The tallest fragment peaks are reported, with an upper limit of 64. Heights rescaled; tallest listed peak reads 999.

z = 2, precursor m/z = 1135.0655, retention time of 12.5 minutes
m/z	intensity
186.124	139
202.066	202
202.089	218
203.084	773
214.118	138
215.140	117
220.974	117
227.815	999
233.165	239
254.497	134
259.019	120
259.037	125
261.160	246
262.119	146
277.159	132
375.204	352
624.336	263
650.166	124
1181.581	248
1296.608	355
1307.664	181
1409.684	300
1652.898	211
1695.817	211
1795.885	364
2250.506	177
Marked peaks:
- 624.336: y5
- 1181.581: y10
- 1296.608: y11
- 1409.684: y12
- 1795.885: y16
- 261.160: b2
- 375.204: b3
- 233.165: a2
Best match: IFNVTGDLIDEGEEISFDKK - highly likely
Formula: C101H157N23O36 | Calculated mass: 2268.1162 Da | Explained intensity: 36% | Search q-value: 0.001 | Species: Campylobacter jejuni | Neutral mass: 2268.116 Da

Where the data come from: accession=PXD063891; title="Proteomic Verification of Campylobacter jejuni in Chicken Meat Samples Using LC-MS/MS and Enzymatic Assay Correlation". The sample derives from Campylobacter jejuni. Recorded for this sample: material: bacterial colonies isolated from retail chicken meat; medium: selective agar, microaerobic, 37 °C; extract: whole-cell lysate, in-gel trypsin digest. The proteins were cleaved with trypsin. The instrument was Orbitrap Exploris 240.